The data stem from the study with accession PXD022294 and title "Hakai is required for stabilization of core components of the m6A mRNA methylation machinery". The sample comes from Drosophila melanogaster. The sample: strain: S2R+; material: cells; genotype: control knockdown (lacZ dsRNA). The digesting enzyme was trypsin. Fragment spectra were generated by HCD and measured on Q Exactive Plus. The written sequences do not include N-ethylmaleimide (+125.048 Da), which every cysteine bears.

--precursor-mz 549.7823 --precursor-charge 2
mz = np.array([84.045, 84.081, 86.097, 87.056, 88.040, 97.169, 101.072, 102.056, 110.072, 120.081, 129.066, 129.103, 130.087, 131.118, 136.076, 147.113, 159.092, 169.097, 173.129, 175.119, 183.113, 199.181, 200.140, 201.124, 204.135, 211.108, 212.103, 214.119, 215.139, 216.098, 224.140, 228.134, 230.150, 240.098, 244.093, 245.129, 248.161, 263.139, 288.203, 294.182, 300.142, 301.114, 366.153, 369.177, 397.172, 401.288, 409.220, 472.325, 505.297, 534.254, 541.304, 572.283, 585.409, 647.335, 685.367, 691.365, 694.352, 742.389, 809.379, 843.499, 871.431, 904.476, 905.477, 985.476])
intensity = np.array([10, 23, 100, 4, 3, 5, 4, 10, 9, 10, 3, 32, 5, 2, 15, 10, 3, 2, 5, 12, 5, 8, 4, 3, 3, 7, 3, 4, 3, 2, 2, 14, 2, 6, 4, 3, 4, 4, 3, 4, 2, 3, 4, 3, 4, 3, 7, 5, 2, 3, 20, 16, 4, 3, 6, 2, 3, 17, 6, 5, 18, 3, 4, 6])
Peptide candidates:
#1 LNEGLYSFR: near certain
Formula: C50H75N13O15
Precursor mass error: -0.5 ppm
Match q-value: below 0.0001
Measured neutral mass: 1097.550 Da
Residues the ladder does not order: S7-F8
Marked peaks: 84.045 immonium E-H2O, 86.097 immonium L/I, 87.056 immonium N, 102.056 immonium E, 120.081 immonium F, 136.076 immonium Y, 175.119 y1, 200.140 a2, 211.108 b2-NH3, 216.098 internal NE-CO, 228.134 b2, 244.093 internal NE, 301.114 internal NEG, 397.172 b4-NH3, 409.220 y3, 572.283 y4, 685.367 y5, 742.389 y6, 871.431 y7, 985.476 y8
Further peaks fit a co-eluting peptide: HNNPYISAVLNDGTK, charge 3, m/z 548.28; its peaks: 147.113 y1, 248.161 y2, 366.153 b3, 534.254 y5, 647.335 y6, 904.476 y9